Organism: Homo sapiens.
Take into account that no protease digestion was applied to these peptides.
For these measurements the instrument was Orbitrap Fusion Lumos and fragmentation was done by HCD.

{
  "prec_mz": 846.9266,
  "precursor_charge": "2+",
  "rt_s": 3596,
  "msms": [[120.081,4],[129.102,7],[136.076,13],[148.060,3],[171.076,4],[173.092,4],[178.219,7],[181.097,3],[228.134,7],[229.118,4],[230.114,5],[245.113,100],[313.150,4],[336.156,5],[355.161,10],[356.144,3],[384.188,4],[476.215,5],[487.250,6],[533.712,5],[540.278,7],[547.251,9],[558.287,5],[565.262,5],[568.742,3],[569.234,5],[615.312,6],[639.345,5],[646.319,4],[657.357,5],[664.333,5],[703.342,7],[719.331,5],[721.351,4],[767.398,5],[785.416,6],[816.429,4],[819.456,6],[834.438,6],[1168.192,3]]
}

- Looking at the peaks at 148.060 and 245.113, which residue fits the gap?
  With a residue mass of 97.053, proline (P) matches the gap of 97.053.

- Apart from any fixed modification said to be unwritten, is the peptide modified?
  No modifications to list.

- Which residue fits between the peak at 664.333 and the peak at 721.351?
  Gap: 57.018 | Match: glycine (G) | Residue mass: 57.021

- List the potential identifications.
  TAYASAVGIGTTQVQPE
Confidence: very strong, 99%

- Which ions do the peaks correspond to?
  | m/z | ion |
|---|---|
| 136.076 | imm Y |
| 148.060 | y1 |
| 173.092 | b2 |
| 228.134 | internal QV |
| 230.114 | internal TQ |
| 245.113 | y2 |
| 336.156 | b3 |
| 355.161 | y3-H2O |
| 356.144 | y3-NH3 |
| 476.215 | b5-H2O |
| 547.251 | b6-H2O |
| 565.262 | b6 |
| 646.319 | b7-H2O |
| 664.333 | b7 |
| 703.342 | b8-H2O |
| 721.351 | b8 |
| 816.429 | b9-H2O |
| 834.438 | b9 |

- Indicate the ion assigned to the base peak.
  m/z 245.113 is identified as y2, representing the last 2 residues (PE), charge 1+.

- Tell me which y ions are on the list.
  y1 and y2.

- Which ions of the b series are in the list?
  b2, b3, b6, b7, b8 and b9.

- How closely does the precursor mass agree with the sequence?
  A theoretical m/z of 846.9256 puts the error at +1.2 ppm.